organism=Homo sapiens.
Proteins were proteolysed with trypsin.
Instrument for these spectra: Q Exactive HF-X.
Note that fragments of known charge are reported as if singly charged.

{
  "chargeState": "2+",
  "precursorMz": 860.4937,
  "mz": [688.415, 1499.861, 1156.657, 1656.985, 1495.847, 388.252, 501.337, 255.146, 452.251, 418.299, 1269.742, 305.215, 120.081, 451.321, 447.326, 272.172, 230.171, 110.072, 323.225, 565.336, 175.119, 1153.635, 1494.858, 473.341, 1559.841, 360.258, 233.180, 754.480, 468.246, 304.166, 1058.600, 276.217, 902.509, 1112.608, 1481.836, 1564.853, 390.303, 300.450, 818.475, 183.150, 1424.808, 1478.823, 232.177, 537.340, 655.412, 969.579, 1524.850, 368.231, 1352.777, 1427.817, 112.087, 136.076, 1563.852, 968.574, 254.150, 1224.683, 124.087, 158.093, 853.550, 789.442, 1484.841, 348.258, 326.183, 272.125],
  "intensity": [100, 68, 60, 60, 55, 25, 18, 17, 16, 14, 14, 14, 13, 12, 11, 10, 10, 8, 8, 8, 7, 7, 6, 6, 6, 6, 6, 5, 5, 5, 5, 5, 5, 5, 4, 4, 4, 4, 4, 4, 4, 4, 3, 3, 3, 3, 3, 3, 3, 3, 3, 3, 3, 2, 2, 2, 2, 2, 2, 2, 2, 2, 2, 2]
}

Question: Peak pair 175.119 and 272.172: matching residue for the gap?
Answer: The gap equals 97.053 and corresponds to proline (P), which has a residue mass of 97.053.

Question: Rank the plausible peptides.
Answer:
1) (tmtpro)-M(ox)IPGVVDGVFLPR [99%]

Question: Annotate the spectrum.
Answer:
112.087  Imm-R-NH3
120.081  Imm-F
158.093  y1-NH3
175.119  y1
254.150  int. PGV
255.146  y2-NH3
272.125  int. VDG
272.172  y2
304.166  int. GVF
305.215  tag ion
368.231  y3-NH3
452.251  b1
468.246  int. PGVVD
501.337  b2-CH4SO
537.340  a2
565.336  b2
655.412  b4-CH4SO
688.415  y6
754.480  b5-CH4SO
818.475  b5
853.550  b6-CH4SO
902.509  y8
968.574  b7-CH4SO
969.579  b7-CH4SO isotope
1058.600  y10

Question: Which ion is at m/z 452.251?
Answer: m/z 452.251 is identified as b1, representing the first residue (M), charge 1+.

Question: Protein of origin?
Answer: Cocaine esterase (CES2, O00748), residues 309 to 321.

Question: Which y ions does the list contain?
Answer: y1, y2, y6, y8 and y10.

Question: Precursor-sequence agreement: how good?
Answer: Referenced to the computed m/z of 860.4930, the error is +0.8 ppm.